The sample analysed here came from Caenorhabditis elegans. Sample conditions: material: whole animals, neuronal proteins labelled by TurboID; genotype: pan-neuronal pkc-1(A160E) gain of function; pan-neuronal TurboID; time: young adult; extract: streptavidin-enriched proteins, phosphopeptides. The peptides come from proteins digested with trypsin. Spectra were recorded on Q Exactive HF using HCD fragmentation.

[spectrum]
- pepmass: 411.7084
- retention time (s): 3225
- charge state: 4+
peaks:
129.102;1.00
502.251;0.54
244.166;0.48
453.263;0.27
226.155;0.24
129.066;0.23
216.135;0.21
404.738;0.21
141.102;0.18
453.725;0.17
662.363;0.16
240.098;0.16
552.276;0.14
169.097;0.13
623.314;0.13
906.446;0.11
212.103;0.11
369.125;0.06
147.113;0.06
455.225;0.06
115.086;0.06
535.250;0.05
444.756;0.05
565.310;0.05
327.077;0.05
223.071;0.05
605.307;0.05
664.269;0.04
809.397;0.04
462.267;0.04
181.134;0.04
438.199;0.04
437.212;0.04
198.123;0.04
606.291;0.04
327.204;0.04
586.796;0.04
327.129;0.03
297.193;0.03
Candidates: {"EQSKPAPPKQQT(+79.97)PK": "90%"}
Modified residues: phosphorylation on T12
Formula: C68H115N20O25P
Calculated mass: 1642.8080 Da
Precursor mass error: -2.1 ppm
Precursor neutral mass: 1642.804 Da
Residues whose order the peaks leave open: E1-A6, K9-T12
Identified fragments: 147.113 y(1) | 244.166 y(2) | 809.397 y(6) | 906.446 y(7) | 453.725 y(7)²⁺ | 502.251 y(8)²⁺ | 129.102 y(1)-H2O | 226.155 y(2)-H2O | 327.204 y(3)-H3PO4 | 664.269 y(5)-NH3 | 404.738 y(7)-H3PO4²⁺ | 453.263 y(8)-H3PO4²⁺ | 240.098 b(2)-H2O | 327.129 b(3)-H2O | 455.225 b(4)-H2O | 552.276 b(5)-H2O | 623.314 b(6)-H2O | 141.102 int PA-CO | 169.097 int PA | 198.123 int SK-H2O | 216.135 int SK | 297.193 int KPA